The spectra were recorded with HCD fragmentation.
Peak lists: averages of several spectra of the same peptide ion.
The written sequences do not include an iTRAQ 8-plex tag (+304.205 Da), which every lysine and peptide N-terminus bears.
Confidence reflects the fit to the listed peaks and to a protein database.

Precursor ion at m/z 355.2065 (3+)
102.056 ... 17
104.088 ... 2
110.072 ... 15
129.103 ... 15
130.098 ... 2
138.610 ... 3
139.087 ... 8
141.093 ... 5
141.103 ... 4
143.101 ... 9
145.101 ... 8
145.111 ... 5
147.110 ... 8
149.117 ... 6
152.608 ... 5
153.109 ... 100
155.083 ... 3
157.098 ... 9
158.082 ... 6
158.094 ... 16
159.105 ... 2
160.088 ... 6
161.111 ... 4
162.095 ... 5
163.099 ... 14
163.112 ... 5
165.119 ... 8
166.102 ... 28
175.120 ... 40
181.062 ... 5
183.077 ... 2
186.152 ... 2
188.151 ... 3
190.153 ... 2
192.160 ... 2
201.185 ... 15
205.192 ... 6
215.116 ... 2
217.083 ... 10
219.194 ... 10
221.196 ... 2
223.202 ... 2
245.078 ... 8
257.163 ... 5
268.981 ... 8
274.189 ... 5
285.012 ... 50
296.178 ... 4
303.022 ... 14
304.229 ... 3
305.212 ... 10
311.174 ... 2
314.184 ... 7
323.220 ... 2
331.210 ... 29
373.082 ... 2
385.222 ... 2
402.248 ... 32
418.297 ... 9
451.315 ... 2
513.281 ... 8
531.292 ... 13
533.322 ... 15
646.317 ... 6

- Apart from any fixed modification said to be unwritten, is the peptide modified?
  No modifications to list.

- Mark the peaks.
  175.120 y1, 274.189 y2, 331.210 y3, 402.248 y4, 531.292 y5, 646.317 y6, 418.297 b1, 533.322 b2, 158.094 y1-NH3, 257.163 y2-NH3, 314.184 y3-NH3, 385.222 y4-NH3, 513.281 y5-H2O, 102.056 immonium E, 305.212 cleaved tag

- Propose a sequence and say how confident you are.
  LDEAGVR, probability 0.99

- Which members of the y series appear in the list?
  y1, y2, y3, y4, y5 and y6.

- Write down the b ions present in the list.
  b1 and b2.

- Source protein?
  Succinate--CoA ligase [ADP-forming] subunit alpha (sucD, P0AGE9), residues 112 to 118.

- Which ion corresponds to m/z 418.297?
  It is b1 at m/z 418.297: the first residue (L), charge 1+.